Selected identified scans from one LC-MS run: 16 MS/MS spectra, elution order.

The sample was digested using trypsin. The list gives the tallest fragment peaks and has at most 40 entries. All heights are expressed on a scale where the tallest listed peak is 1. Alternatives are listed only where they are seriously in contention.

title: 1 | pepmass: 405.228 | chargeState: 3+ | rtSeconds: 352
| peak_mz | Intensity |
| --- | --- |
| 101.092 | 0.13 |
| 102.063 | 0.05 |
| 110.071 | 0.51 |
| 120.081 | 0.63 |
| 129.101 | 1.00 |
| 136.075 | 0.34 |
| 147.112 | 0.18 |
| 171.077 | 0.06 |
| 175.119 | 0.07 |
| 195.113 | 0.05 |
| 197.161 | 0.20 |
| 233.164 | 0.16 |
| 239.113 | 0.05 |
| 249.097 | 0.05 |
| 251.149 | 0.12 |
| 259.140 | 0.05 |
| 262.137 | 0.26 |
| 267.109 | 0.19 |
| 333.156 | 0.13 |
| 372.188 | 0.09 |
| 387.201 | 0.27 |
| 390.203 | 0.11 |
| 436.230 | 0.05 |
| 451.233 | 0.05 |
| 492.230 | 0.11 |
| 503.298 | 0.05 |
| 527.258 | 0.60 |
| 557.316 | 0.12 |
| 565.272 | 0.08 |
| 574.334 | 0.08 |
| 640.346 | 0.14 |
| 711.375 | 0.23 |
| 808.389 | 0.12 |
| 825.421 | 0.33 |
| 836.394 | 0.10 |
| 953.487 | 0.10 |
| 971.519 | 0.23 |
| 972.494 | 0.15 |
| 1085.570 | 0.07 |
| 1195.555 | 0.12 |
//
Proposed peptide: KIFNAIHENK 99%
Neutral mass: 1212.662 Da | Residues whose order the peaks leave open: E8-N9
Assignments: y1 147.112, y3 390.203, y4 527.258, y5 640.346, y6 711.375, y7 825.421, y8 972.494, y9 1085.570, b4 503.298, b5 574.334, y1-H2O 129.101, y3-H2O 372.188, y7-NH3 808.389, b5-NH3 557.316, internal HE-CO 239.113, internal HE-H2O 249.097, internal IH 251.149, internal HE 267.109, internal FNA 333.156, internal NAIH 436.230, internal AIHE 451.233, imm H 110.071, imm F 120.081

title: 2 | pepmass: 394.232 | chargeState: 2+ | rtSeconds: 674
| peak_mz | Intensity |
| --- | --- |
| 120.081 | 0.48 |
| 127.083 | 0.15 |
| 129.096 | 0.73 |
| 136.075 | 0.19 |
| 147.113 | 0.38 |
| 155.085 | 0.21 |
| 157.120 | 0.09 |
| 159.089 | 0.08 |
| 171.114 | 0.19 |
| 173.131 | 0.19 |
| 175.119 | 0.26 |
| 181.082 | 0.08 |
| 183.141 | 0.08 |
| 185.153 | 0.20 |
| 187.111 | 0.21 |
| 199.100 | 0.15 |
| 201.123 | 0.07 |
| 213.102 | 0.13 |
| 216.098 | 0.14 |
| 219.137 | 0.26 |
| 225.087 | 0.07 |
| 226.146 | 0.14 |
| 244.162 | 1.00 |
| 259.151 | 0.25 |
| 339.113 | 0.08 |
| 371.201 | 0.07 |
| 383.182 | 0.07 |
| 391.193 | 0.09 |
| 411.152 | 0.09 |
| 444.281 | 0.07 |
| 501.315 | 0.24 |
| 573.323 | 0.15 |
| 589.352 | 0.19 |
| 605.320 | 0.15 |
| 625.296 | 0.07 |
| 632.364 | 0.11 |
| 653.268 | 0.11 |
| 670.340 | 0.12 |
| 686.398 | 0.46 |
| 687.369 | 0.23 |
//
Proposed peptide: TPDILTK 90%
Neutral mass: 786.449 Da | Residues whose order the peaks leave open: D3-T6
Assignments: y1 147.113, y5 589.352, y6 686.398, a2 171.114

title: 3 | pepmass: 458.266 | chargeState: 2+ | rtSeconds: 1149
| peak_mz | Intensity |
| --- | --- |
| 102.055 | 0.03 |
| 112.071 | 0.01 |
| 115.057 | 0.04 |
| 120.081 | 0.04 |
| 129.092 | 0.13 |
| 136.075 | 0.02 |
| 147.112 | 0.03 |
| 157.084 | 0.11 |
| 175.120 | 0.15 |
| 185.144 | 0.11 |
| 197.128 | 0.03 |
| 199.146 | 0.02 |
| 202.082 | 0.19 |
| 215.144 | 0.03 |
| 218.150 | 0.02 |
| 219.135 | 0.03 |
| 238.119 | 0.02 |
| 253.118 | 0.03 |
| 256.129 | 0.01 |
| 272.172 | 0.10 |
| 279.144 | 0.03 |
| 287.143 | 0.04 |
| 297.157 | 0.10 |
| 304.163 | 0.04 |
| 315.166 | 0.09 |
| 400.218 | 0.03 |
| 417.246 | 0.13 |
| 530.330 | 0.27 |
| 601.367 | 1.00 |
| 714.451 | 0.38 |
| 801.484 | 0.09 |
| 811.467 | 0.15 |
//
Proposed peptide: NSIALIER 99%
Neutral mass: 914.517 Da | Residues whose order the peaks leave open: none
Assignments: y1 175.120, y2 304.163, y3 417.246, y4 530.330, y5 601.367, y6 714.451, y7 801.484, b2 202.082, b3 315.166, y3-NH3 400.218, b3-H2O 297.157, imm E 102.055

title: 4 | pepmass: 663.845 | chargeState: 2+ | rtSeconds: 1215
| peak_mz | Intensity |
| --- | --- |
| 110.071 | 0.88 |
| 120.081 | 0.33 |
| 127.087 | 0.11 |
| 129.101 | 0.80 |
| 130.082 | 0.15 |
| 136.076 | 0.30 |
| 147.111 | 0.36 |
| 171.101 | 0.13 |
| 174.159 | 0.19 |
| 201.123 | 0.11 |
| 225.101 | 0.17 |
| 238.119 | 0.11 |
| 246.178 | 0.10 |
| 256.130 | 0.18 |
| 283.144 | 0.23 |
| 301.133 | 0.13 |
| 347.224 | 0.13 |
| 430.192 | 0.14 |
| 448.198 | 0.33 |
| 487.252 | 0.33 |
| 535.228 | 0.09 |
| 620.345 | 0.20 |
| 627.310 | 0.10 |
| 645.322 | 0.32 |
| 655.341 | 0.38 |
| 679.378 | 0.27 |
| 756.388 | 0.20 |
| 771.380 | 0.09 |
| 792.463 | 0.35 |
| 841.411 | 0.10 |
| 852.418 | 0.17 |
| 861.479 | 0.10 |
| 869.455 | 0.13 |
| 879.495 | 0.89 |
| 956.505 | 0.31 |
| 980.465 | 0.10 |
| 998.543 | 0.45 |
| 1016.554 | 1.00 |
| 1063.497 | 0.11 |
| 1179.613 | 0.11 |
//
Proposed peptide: FYHSLGFQTVK 99%
Neutral mass: 1325.675 Da | Residues whose order the peaks leave open: G6-F7
Assignments: y1 147.111, y2 246.178, y3 347.224, y6 679.378, y7 792.463, y8 879.495, y9 1016.554, y10 1179.613, b3 448.198, b4 535.228, b7 852.418, b8 980.465, y1-H2O 129.101, y8-H2O 861.479, y9-H2O 998.543, b3-H2O 430.192, b9-H2O 1063.497, a2 283.144, precursor-NH3^2 655.341, internal SL 201.123, internal HS 225.101, imm H 110.071, imm F 120.081, imm Y 136.076

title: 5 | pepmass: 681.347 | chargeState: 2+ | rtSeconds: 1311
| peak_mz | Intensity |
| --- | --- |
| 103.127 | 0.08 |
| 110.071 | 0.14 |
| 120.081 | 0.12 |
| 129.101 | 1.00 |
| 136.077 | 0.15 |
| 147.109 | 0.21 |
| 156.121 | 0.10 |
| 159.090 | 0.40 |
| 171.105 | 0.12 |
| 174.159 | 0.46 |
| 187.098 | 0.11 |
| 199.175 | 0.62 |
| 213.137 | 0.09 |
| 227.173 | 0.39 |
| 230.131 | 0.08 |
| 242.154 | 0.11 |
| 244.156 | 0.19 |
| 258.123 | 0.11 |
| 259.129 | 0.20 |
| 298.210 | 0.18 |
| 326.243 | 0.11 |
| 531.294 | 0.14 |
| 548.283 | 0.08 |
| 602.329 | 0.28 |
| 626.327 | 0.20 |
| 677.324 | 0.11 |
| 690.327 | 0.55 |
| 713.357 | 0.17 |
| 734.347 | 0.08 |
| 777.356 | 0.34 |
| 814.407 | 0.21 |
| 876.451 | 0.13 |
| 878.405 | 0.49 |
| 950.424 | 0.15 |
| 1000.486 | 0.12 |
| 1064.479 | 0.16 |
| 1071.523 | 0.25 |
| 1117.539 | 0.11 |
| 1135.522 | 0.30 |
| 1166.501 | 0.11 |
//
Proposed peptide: LIAWTSPQNM[+15.9949]GK 90%
Neutral mass: 1360.679 Da | Residues whose order the peaks leave open: P7-K12
Assignments: y6 690.327, y7 777.356, y8 878.405, y9 1064.479, y10 1135.522, b2 227.173, b3 298.210, y1-H2O 129.101, y6-CH4SO 626.327, y7-CH4SO 713.357, y8-CH4SO 814.407, y9-CH4SO 1000.486, y10-CH4SO 1071.523, imm W 159.090

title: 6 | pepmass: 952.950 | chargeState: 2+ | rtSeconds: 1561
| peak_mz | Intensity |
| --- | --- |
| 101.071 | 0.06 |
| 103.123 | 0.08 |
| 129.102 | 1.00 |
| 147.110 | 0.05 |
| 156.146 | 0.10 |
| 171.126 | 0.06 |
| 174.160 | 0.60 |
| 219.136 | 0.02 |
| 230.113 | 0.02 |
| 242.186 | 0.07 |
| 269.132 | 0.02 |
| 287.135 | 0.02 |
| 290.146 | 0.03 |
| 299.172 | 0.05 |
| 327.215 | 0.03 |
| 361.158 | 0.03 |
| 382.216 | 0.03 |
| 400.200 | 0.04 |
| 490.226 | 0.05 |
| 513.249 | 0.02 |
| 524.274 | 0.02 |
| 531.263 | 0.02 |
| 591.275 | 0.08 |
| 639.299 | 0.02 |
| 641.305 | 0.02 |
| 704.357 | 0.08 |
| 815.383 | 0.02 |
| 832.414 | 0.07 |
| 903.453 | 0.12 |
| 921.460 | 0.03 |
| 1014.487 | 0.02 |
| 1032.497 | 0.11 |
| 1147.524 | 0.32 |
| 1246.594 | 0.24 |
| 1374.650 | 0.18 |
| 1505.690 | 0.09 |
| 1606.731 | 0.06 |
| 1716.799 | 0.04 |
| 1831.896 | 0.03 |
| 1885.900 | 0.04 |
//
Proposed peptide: LGQTMQVDEAQLTAEDR 99%
Neutral mass: 1903.885 Da | Residues whose order the peaks leave open: L1-Q3, A14-E15, D16-R17
Assignments: y2 290.146, y4 490.226, y5 591.275, y6 704.357, y7 832.414, y8 903.453, y9 1032.497, y10 1147.524, y11 1246.594, y12 1374.650, y13 1505.690, y14 1606.731, b3 299.172, b5 531.263, y7-NH3 815.383, y9-H2O 1014.487, y15-H2O 1716.799, b5-H2O 513.249, b6-H2O 641.305, internal QT 230.113, internal GQT 287.135, imm Q 101.071

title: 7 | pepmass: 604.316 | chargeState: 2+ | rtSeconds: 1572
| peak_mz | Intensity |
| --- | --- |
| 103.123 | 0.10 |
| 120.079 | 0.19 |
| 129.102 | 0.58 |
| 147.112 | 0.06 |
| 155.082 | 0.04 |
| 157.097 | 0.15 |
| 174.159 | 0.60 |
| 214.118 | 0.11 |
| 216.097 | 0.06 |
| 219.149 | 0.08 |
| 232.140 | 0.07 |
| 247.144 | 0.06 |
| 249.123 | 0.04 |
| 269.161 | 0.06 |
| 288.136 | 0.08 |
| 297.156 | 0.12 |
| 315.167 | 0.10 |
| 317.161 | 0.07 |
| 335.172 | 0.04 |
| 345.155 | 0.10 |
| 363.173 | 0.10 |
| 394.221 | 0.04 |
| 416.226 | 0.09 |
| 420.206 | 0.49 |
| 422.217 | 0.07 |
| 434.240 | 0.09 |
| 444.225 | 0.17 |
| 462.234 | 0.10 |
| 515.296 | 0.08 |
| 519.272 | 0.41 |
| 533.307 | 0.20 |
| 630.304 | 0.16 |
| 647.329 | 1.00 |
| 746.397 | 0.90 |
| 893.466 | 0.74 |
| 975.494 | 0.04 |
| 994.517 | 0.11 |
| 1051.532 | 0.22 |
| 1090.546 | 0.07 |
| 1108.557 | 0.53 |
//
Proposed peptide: VGGTFVQVGMGR 99%
Neutral mass: 1206.617 Da | Residues whose order the peaks leave open: G9-M10, G11-R12
Assignments: y2 232.140, y4 420.206, y5 519.272, y6 647.329, y7 746.397, y8 893.466, y9 994.517, y10 1051.532, y11 1108.557, b2 157.097, b3 214.118, b4 315.167, b5 462.234, y6-NH3 630.304, y11-H2O 1090.546, b4-H2O 297.156, b5-H2O 444.225, a2 129.102, a5 434.240, internal GGT 216.097, internal FV-CO 219.149, internal FV 247.144, internal TF 249.123, internal VGM 288.136, imm F 120.079

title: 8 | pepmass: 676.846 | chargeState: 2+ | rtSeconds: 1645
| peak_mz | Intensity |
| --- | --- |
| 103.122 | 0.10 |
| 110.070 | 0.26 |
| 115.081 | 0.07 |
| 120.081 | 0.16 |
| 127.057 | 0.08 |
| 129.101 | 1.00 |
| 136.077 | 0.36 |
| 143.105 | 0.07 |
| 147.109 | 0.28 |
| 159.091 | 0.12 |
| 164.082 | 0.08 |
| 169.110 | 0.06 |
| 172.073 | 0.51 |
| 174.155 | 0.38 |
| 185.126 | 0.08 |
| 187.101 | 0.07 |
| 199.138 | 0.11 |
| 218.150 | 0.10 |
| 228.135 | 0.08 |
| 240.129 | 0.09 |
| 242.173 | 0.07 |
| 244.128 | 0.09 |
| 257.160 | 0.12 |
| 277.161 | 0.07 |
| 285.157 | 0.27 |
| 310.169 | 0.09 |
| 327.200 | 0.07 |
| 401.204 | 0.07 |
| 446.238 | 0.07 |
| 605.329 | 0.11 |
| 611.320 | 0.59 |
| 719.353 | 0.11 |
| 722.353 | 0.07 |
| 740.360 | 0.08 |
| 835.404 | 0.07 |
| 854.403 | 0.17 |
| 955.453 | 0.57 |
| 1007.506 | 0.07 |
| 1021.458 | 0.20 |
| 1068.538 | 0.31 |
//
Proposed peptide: GNIITNEPGFYK 99%
Neutral mass: 1351.677 Da | Residues whose order the peaks leave open: G1-N2, P8-K12
Assignments: y5 611.320, y6 740.360, y7 854.403, y8 955.453, y9 1068.538, b2 172.073, b3 285.157, y1-H2O 129.101, y6-H2O 722.353, a3 257.160, internal NI 228.135, imm F 120.081, imm Y 136.077

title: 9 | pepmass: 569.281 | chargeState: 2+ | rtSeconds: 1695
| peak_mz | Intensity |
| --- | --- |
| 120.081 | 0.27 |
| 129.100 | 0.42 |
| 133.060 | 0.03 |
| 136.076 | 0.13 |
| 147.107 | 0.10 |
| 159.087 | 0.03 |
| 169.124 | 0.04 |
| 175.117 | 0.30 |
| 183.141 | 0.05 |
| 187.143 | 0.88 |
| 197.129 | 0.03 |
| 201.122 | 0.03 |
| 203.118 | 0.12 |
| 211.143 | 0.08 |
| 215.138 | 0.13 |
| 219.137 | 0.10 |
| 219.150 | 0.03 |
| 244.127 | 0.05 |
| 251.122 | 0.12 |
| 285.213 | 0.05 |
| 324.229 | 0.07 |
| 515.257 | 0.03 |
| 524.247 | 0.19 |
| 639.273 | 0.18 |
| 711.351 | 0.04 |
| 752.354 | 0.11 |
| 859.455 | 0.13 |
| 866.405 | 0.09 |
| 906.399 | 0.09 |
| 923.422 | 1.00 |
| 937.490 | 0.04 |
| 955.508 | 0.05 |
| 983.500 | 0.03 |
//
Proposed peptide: TIGNLDFSDR 99%
Neutral mass: 1136.547 Da | Residues whose order the peaks leave open: T1-I2, F7-D9
Assignments: y1 175.117, y4 524.247, y5 639.273, y6 752.354, y7 866.405, y8 923.422, b2 215.138, y8-NH3 906.399, b2-H2O 197.129, a2 187.143, imm F 120.081

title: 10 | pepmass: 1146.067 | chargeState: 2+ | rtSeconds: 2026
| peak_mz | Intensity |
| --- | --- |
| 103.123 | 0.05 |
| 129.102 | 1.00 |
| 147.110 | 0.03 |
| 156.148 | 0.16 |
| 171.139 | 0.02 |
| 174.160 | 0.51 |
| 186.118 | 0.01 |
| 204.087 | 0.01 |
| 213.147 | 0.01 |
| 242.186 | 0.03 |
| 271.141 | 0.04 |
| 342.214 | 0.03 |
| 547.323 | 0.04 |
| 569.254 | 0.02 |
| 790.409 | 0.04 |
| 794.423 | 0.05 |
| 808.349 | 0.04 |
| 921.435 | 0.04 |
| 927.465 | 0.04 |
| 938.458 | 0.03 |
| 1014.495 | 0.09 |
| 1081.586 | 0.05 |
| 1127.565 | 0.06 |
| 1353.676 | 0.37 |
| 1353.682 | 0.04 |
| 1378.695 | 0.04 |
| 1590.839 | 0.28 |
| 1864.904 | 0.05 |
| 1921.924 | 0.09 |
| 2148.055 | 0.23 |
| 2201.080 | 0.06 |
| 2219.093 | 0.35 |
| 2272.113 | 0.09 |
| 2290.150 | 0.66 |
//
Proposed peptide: VGNVGPDDALPEISHAGDVATTR 90%
Neutral mass: 2290.119 Da | Residues whose order the peaks leave open: V1-N3, P6-L10, P11-I13, A16-D18, V19-R23
Assignments: y5 547.323, y8 790.409, y9 927.465, y10 1014.495, y13 1353.676, y18 1864.904, y19 1921.924, b3 271.141, b10 938.458, b9-NH3 808.349, b10-NH3 921.435, a2 129.102

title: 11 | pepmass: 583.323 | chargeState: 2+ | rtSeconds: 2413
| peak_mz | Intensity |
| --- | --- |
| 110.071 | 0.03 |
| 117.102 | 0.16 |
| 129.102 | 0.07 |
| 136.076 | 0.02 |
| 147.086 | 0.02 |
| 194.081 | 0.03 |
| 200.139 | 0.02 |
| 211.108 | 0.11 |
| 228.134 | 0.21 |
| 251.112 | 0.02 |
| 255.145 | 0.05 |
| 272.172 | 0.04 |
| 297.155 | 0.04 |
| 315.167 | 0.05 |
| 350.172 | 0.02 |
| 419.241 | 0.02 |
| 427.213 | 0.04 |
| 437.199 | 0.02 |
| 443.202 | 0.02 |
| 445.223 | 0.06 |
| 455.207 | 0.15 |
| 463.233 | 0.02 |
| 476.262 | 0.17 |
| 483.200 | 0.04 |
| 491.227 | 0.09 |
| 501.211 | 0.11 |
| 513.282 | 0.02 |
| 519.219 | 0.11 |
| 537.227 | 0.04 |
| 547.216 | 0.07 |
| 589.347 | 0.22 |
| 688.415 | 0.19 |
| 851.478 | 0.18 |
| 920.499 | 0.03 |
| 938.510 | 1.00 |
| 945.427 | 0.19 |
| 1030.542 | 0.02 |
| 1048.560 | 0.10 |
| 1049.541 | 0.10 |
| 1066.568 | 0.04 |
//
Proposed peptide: VQSYVLGFPR 99%
Neutral mass: 1164.631 Da | Residues whose order the peaks leave open: P9-R10
Assignments: y2 272.172, y3 419.241, y4 476.262, y5 589.347, y6 688.415, y7 851.478, y8 938.510, y9 1066.568, b2 228.134, b3 315.167, y2-NH3 255.145, y8-H2O 920.499, y9-H2O 1048.560, y9-NH3 1049.541, b2-NH3 211.108, b3-H2O 297.155, a2 200.139, internal SYV 350.172, imm Y 136.076

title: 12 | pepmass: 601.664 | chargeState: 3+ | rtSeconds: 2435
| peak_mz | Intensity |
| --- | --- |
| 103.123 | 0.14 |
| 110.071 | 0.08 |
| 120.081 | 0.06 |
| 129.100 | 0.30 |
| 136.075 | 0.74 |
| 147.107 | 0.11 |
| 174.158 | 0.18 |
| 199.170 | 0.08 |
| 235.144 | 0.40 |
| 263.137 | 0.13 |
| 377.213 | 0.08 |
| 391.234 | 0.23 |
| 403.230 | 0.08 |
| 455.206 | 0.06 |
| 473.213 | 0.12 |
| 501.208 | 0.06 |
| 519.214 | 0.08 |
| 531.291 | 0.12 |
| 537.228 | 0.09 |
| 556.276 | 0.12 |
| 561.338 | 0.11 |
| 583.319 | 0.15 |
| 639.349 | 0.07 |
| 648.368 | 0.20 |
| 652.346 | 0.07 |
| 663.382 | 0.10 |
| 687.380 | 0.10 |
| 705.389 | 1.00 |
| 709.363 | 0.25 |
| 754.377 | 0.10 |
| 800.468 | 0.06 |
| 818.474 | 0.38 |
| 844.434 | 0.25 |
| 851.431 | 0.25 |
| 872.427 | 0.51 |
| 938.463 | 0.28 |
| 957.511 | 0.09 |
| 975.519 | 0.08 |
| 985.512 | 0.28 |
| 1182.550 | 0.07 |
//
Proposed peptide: GVVHSTAGYLLGSALTTR 90%
Neutral mass: 1801.970 Da | Residues whose order the peaks leave open: G1-A7, A14-L15, T16-R18
Assignments: y3 377.213, y5 561.338, y6 648.368, y7 705.389, y8 818.474, b7 652.346, b8 709.363, b9 872.427, b10 985.512, y7-H2O 687.380, y8-H2O 800.468, a2 129.100, a9 844.434, a10 957.511, imm H 110.071, imm Y 136.075
Probable co-eluting peptide: YVSPDFTPFK, 2+, precursor 600.80. Ions: b2 263.137, y3 391.234, y5 639.349, y6 754.377, y7 851.431, y8 938.463

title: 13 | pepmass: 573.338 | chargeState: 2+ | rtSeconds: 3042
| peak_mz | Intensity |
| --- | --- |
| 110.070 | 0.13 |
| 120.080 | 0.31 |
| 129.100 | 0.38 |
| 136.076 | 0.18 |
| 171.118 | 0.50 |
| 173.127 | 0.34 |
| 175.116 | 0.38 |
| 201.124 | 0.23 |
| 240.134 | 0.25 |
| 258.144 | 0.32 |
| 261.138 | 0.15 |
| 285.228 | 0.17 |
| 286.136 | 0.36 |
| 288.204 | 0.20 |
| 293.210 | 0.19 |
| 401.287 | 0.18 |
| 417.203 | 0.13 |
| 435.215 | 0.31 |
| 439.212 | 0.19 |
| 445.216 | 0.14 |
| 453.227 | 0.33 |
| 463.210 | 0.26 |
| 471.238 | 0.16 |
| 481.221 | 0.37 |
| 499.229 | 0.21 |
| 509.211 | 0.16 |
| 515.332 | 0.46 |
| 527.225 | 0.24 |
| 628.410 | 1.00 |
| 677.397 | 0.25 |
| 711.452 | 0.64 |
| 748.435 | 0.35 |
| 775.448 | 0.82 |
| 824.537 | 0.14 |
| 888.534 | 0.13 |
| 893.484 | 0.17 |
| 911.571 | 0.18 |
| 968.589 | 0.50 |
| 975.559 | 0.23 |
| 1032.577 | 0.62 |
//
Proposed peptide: LGSLM[+15.9949]LNILR 99%
Neutral mass: 1144.661 Da | Residues whose order the peaks leave open: none
Assignments: y1 175.116, y2 288.204, y3 401.287, y4 515.332, y5 628.410, y6 775.448, y7 888.534, y8 975.559, y9 1032.577, b3 258.144, y6-CH4SO 711.452, y7-CH4SO 824.537, y8-CH4SO 911.571, y9-CH4SO 968.589, b3-H2O 240.134

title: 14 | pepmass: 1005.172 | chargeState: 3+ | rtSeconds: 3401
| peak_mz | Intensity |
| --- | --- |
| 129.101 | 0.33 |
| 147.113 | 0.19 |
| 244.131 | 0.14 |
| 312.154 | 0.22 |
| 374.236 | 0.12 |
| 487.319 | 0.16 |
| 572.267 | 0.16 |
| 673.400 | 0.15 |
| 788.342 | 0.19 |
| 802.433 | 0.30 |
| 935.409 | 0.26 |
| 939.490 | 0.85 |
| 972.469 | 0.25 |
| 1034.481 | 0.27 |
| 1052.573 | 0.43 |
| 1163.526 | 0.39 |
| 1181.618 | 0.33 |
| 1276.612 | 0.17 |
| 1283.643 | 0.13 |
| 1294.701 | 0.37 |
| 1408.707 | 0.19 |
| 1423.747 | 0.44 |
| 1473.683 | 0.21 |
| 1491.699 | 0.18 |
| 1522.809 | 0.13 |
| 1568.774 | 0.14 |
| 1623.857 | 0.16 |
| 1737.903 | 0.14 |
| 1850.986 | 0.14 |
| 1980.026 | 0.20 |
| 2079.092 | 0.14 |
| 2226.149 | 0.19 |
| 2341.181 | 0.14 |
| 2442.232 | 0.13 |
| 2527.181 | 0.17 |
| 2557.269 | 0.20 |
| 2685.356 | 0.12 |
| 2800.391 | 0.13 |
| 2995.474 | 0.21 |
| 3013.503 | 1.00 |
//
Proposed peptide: VNDKDTDFVELNTVELEIHEADIAGVK 99%
Neutral mass: 3012.494 Da | Residues whose order the peaks leave open: V1-N2, E20-D22, A24-V26
Assignments: y1 147.113, y4 374.236, y5 487.319, y8 802.433, y9 939.490, y10 1052.573, y11 1181.618, y12 1294.701, y13 1423.747, y14 1522.809, y15 1623.857, y16 1737.903, y17 1850.986, y18 1980.026, y19 2079.092, y20 2226.149, y21 2341.181, y22 2442.232, y23 2557.269, y24 2685.356, y25 2800.391, b5 572.267, b7 788.342, b8 935.409, b9 1034.481, b10 1163.526, b11 1276.612, b13 1491.699, b22 2527.181, y1-H2O 129.101, b13-H2O 1473.683, b17-H2O^2 972.469, precursor 3013.503, internal DK 244.131

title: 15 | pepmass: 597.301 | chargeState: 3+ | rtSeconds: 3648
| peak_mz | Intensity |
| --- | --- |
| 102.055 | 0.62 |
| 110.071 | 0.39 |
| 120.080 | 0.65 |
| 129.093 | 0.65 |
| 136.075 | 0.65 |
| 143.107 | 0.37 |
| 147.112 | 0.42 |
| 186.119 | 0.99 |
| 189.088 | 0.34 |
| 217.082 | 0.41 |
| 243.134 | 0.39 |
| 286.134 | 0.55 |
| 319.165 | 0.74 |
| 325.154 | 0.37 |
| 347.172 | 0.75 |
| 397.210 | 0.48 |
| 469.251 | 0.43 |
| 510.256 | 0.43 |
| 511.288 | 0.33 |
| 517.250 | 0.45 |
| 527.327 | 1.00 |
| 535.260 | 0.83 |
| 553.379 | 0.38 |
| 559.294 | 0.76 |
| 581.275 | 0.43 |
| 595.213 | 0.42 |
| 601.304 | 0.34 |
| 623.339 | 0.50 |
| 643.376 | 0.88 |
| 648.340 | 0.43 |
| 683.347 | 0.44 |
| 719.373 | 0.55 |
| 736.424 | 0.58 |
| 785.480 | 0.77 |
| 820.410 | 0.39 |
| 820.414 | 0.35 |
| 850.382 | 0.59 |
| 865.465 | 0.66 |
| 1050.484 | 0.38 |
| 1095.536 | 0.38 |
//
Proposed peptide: ELGLDVISDEAIEQMK 90%
Neutral mass: 1788.881 Da | Residues whose order the peaks leave open: E1-L2, G3-I7, S8-E10, E13-M15
Assignments: y1 147.112, y4 535.260, y5 648.340, y6 719.373, y9 1050.484, b2 243.134, y4-H2O 517.250, b5-H2O 510.256, a1 102.055

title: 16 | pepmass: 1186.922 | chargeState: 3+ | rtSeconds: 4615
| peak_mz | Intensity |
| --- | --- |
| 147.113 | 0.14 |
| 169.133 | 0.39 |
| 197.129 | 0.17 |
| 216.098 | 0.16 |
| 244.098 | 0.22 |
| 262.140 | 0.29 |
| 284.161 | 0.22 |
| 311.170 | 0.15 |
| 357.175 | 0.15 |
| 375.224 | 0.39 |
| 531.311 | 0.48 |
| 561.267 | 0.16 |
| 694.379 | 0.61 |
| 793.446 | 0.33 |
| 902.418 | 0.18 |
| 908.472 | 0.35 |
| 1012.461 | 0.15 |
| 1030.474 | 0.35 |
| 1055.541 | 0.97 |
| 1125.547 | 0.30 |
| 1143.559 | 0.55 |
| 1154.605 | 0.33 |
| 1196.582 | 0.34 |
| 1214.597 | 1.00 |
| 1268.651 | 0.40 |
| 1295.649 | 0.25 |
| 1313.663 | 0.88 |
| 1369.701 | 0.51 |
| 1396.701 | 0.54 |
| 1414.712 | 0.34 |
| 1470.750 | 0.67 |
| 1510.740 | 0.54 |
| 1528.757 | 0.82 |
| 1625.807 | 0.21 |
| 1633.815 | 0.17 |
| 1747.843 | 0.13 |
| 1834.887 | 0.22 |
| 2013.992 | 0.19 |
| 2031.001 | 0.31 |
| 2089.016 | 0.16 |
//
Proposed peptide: ENLFFNHQLAVTNPVSNYTTNVFDVYGVIDK 99%
Neutral mass: 3557.744 Da | Residues whose order the peaks leave open: E1-L3, F4-H7, G27-V28
Assignments: y1 147.113, y2 262.140, y3 375.224, y5 531.311, y6 694.379, y7 793.446, y8 908.472, y9 1055.541, y10 1154.605, y11 1268.651, y12 1369.701, y13 1470.750, y14 1633.815, y15 1747.843, y16 1834.887, y18 2031.001, b3 357.175, b7 902.418, b8 1030.474, b9 1143.559, b10 1214.597, b11 1313.663, b12 1414.712, b13 1528.757, b14 1625.807, b18 2089.016, y18-NH3 2013.992, b8-H2O 1012.461, b9-H2O 1125.547, b10-H2O 1196.582, b11-H2O 1295.649, b12-H2O 1396.701, b13-H2O 1510.740, a2 216.098, internal PV-CO 169.133, internal PV 197.129, internal PVS 284.161, internal NPV 311.170, internal PVSNY 561.267